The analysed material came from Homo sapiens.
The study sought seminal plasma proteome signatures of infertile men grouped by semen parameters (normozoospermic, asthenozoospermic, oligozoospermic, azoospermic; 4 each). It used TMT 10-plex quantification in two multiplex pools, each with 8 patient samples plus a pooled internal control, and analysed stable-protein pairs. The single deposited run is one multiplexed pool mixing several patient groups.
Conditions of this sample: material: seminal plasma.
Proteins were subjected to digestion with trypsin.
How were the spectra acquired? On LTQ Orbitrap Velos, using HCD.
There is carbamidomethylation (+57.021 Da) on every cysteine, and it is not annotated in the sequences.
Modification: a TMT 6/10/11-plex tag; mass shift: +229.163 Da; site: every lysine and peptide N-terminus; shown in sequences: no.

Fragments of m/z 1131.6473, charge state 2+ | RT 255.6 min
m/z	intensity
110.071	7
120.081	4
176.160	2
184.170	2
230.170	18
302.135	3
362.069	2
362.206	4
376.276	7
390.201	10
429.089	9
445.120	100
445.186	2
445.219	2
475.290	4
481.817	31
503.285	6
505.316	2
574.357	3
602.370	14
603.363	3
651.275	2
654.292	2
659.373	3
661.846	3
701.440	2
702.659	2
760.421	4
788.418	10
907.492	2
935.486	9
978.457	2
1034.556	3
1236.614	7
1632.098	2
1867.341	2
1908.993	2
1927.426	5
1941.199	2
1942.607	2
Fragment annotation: 120.081 is imm F | 230.170 is tag ion | 302.135 is int. VSD | 362.206 is a1 | 376.276 is y1 | 390.201 is b1 | 475.290 is a2 | 503.285 is b2 | 505.316 is y2 | 574.357 is a3 | 602.370 is y3 | 659.373 is b4 | 701.440 is y4 | 760.421 is a5 | 788.418 is b5 | 907.492 is a6 | 935.486 is b6 | 1034.556 is b7 | 1236.614 is b9
Peptide call: CLVGEFVSDVLLVPEK (high, 99%)
Formula: C98[13C]8H174N20[15N]2O29S
Theoretical neutral mass: 2261.2747 Da
Error: +2.4 ppm
Matched intensity: 38%
Bond coverage: 11 of 15
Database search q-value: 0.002
Source protein: Amyloid beta precursor like protein 2 (APLP2, Q06481)
Observed mass: 2261.280 Da